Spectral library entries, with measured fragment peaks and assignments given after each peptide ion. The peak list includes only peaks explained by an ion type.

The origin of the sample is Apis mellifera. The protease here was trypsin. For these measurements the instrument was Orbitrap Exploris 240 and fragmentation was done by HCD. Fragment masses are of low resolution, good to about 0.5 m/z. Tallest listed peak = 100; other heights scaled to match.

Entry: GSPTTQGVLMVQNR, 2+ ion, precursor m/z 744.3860
• (157.22 12) = y_1-H2O
• (175.24 34) = y_1
• (224.18 12) = b_3-H2O
• (242.20 12) = b_3
• (272.20 15) = y_2-NH3
• (289.23 12) = y_2
• (325.19 11) = b_4-H2O
• (400.32 18) = y_3-NH3
• (417.25 24) = y_3
• (426.26 12) = b_5-H2O
• (516.37 31) = y_4
• (647.39 44) = y_5
• (648.41 12) = y_5 isotope
• (760.55 71) = y_6
• (761.51 21) = y_6 isotope
• (859.55 22) = y_7
• (916.62 100) = y_8
• (917.61 45) = y_8 isotope
• (1027.68 13) = y_9-NH3
• (1044.73 46) = y_9
• (1045.71 22) = y_9 isotope
• (1145.73 44) = y_10
• (1146.73 23) = y_10 isotope
• (1246.77 14) = y_11
• (1247.74 12) = y_11 isotope
Probability: 99%

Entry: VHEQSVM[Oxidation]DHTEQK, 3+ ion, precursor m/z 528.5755
• (129.11 100) = y_1-H2O
• (147.14 26) = y_1
• (237.25 88) = b_2
• (366.15 43) = b_3
• (453.03 62) = y_7 2+
• (581.29 22) = b_5
Probability: 99%

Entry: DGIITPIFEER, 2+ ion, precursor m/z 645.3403
• (120.18 24) = imm. F
• (173.16 19) = b_2
• (175.18 27) = y_1
• (258.24 26) = a_3
• (286.18 58) = b_3
• (304.25 23) = y_2
• (399.33 9) = b_4
• (433.17 10) = y_3
• (580.34 16) = y_4
• (693.40 9) = y_5
• (790.52 100) = y_6
• (791.54 45) = y_6 isotope
• (891.56 53) = y_7
• (892.52 25) = y_7 isotope
• (1004.61 47) = y_8
• (1005.62 31) = y_8 isotope
Probability: 99%

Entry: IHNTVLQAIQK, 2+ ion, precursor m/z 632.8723
• (129.17 34) = y_1-H2O
• (147.17 28) = y_1
• (223.19 22) = a_2
• (233.16 11) = b_2-H2O
• (251.22 100) = b_2
• (257.24 28) = y_2-H2O
• (258.22 45) = y_2-NH3
• (275.27 24) = y_2
• (365.29 20) = b_3
• (388.30 11) = y_3
• (459.37 18) = y_4
• (587.38 10) = y_5
• (678.45 11) = b_6
• (700.48 17) = y_6
• (877.52 13) = b_8
• (900.52 12) = y_8
• (1014.67 23) = y_9
• (1015.66 16) = y_9 isotope
Probability: 99%